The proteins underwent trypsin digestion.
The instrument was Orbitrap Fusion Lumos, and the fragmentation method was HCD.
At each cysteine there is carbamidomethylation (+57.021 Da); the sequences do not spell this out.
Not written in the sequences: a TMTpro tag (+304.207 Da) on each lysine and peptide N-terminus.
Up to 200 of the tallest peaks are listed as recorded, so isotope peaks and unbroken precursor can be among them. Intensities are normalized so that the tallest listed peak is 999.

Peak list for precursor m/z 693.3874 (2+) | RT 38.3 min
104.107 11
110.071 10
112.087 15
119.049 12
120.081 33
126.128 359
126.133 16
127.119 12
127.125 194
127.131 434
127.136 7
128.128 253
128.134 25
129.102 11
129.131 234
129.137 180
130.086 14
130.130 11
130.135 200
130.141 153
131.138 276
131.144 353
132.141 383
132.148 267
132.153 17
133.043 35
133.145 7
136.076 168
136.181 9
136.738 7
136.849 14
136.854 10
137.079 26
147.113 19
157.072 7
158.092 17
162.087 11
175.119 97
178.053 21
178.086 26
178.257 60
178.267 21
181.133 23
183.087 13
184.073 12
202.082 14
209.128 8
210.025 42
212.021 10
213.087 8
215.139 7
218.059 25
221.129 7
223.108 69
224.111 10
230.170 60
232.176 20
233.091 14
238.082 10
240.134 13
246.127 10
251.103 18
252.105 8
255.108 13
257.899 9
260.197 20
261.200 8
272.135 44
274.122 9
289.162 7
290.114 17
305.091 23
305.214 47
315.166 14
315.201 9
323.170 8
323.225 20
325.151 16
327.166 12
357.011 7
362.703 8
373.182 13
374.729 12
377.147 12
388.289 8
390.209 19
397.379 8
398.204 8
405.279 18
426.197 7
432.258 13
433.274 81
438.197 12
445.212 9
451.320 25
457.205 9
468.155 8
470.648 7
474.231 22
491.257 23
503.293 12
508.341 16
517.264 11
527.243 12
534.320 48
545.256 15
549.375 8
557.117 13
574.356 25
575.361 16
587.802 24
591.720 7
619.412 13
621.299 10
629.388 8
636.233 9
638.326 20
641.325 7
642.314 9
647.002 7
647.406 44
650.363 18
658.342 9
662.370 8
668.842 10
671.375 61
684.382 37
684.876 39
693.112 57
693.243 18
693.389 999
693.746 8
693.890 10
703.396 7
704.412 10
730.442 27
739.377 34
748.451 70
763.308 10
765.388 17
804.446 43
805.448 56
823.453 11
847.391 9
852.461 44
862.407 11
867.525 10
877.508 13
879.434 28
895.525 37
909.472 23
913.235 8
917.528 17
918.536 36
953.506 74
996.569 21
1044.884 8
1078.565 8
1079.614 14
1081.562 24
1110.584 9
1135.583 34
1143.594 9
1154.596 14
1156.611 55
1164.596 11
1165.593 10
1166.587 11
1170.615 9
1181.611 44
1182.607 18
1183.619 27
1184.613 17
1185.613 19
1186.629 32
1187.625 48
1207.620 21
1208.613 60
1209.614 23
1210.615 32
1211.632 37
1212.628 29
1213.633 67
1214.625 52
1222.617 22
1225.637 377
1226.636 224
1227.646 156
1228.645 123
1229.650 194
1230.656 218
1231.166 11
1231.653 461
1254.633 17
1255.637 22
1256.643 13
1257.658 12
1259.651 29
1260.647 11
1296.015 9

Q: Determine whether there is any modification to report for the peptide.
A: No.

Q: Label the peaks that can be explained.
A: imm. R-NH3 = 112.09; imm. F = 120.08; reporter ion = 126.13; reporter ion = 126.13; reporter ion = 127.12; reporter ion = 127.13; reporter ion = 127.13; reporter ion = 127.14; reporter ion = 128.13; reporter ion = 128.13; reporter ion = 129.13; reporter ion = 129.14; reporter ion = 130.13; reporter ion = 130.14; reporter ion = 130.14; reporter ion = 131.14; reporter ion = 131.14; reporter ion = 132.14; reporter ion = 132.15; reporter ion = 132.15; reporter ion = 133.15; y1-NH3 = 158.09; y1 = 175.12; y2-NH3 = 272.14; y2 = 289.16; intact tag = 305.21; y3-NH3 = 373.18; y3 = 390.21; a1 = 405.28; b1 = 433.27; y4-NH3 = 474.23; y4 = 491.26; b2 = 534.32; a3 = 619.41; y5-NH3 = 621.30; b3-H2O = 629.39; y5 = 638.33; b3 = 647.41; parent-H2O++ = 684.38; parent-NH3++ = 684.88; parent++ = 693.39; parent++ M+1 = 693.89; b4-H2O = 730.44; y6 = 739.38; b4 = 748.45; y7 = 852.46; a5 = 867.53; b5-H2O = 877.51; b5 = 895.53; y8 = 953.51; b6 = 996.57; b7-H2O = 1079.61

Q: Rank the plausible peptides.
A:
* QTLTFTTNR: high, 99%

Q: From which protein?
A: Striated muscle-specific serine/threonine-protein kinase (Speg, Q62407), residues 3224 to 3232.

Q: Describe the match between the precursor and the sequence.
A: We calculate m/z 693.3890, so the error is -2.4 ppm.